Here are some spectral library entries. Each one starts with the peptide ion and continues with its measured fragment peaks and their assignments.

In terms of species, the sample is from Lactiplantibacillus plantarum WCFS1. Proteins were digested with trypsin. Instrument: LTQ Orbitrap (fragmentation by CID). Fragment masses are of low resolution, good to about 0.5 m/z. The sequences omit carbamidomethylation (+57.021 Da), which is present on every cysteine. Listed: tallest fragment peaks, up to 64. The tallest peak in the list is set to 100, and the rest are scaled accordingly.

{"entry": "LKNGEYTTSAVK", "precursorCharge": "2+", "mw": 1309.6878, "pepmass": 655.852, "x": [225.13, 357.31, 404.19, 410.41, 414.10, 440.44, 491.08, 508.78, 510.41, 517.84, 525.13, 533.56, 552.61, 558.89, 572.85, 574.55, 580.51, 582.30, 591.18, 592.73, 596.78, 599.26, 599.87, 604.95, 606.47, 611.64, 616.55, 628.18, 632.95, 634.70, 637.53, 638.39, 639.22, 642.09, 646.56, 647.57, 694.66, 699.46, 747.01, 751.46, 768.41, 769.34, 775.59, 786.84, 788.05, 789.99, 848.22, 867.29, 898.55, 907.69, 911.21, 955.31, 956.33, 1015.31, 1041.30, 1052.39, 1053.50, 1065.47, 1069.27, 1070.41, 1137.58, 1146.69, 1164.97, 1165.69], "rel": [5, 7, 5, 7, 9, 6, 4, 4, 7, 4, 5, 5, 4, 4, 5, 9, 5, 15, 26, 4, 4, 12, 4, 7, 13, 4, 7, 6, 4, 5, 41, 24, 16, 6, 20, 73, 7, 7, 12, 6, 7, 20, 7, 18, 22, 8, 11, 6, 9, 6, 8, 21, 6, 4, 11, 8, 14, 10, 100, 39, 5, 4, 10, 14], "assignment": ["b2-NH3", "", "y4", "", "", "", "", "", "", "", "b5-NH3", "", "", "", "", "", "", "", "", "", "", "y11++", "", "", "y6", "", "", "", "", "", "", "", "", "", "prec-H2O++", "", "", "", "", "y7-H2O", "", "y7", "", "", "", "", "", "", "y8", "", "", "y9", "y9 M+1", "", "", "y10-NH3", "", "b10", "y10", "y10 M+1", "", "b11-H2O", "", ""]}
Conf.: 99%

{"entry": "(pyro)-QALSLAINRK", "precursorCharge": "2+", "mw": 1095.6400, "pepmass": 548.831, "x": [183.31, 254.30, 288.27, 296.04, 334.25, 357.81, 365.14, 366.11, 383.06, 384.16, 386.47, 399.18, 400.25, 401.17, 402.37, 407.44, 417.38, 423.01, 450.04, 456.98, 457.91, 458.82, 459.56, 461.38, 473.34, 478.14, 479.00, 487.44, 495.68, 496.37, 503.24, 505.26, 506.09, 512.28, 513.33, 515.13, 522.32, 530.34, 531.21, 532.11, 539.36, 540.11, 566.90, 578.96, 579.77, 583.55, 584.46, 600.74, 601.38, 602.45, 637.97, 642.94, 678.65, 701.62, 710.49, 714.49, 728.48, 734.94, 735.96, 799.50, 801.48, 950.71, 951.73, 968.42], "rel": [6, 5, 10, 5, 12, 9, 25, 6, 27, 6, 5, 10, 8, 24, 6, 28, 35, 16, 8, 6, 14, 11, 5, 6, 15, 23, 10, 10, 7, 7, 79, 5, 12, 8, 19, 7, 8, 88, 26, 8, 24, 33, 17, 24, 7, 5, 7, 18, 100, 25, 7, 11, 25, 5, 5, 13, 10, 19, 6, 5, 9, 7, 6, 9], "assignment": ["", "", "", "b3", "", "y6++", "b4-H2O", "", "b4", "b4 M+1", "", "y3-H2O", "", "y7++", "", "", "y3", "", "", "", "y8++", "", "", "", "", "b5-H2O", "", "", "", "b5", "", "", "", "y4-H2O", "y4-NH3", "", "", "y4", "y4 M+1", "", "", "prec-H2O++", "", "", "", "", "y5-NH3", "", "y5", "y5 M+1", "", "", "", "", "", "y6", "", "", "", "", "y7", "b9", "", ""]}
Conf.: 99%

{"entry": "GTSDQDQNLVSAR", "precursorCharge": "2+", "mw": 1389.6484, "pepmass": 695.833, "x": [253.06, 261.46, 284.31, 298.34, 333.26, 418.12, 432.89, 462.20, 484.18, 489.07, 501.54, 507.73, 545.51, 567.21, 573.32, 581.27, 594.46, 603.23, 609.88, 617.08, 626.20, 649.68, 656.21, 658.92, 660.24, 661.73, 662.72, 677.76, 678.54, 681.93, 686.26, 687.03, 754.33, 765.01, 778.00, 787.93, 791.74, 807.95, 812.25, 815.62, 817.90, 833.69, 846.25, 865.25, 888.89, 899.35, 900.63, 902.51, 910.97, 917.26, 919.47, 932.37, 972.56, 1006.18, 1013.37, 1022.84, 1040.53, 1041.39, 1045.85, 1058.16, 1111.44, 1127.62, 1146.16, 1178.63], "rel": [20, 19, 19, 20, 48, 45, 23, 17, 15, 23, 28, 30, 22, 29, 45, 21, 15, 15, 15, 16, 54, 67, 19, 22, 29, 64, 20, 37, 20, 25, 68, 96, 19, 15, 39, 56, 46, 41, 25, 51, 15, 14, 100, 19, 42, 39, 49, 50, 25, 28, 25, 24, 14, 35, 34, 35, 36, 45, 27, 33, 16, 26, 17, 35], "assignment": ["", "", "", "", "y3", "", "", "", "", "b5", "", "", "y5", "", "y10++", "", "", "", "", "y11++", "", "", "", "", "", "", "", "", "", "", "", "prec-H2O++", "", "", "", "", "", "", "", "", "", "", "b8", "", "", "", "", "y8", "", "", "", "", "", "", "", "", "b10-H2O", "", "", "", "", "b11-H2O or y10-H2O", "", ""]}
Conf.: 99%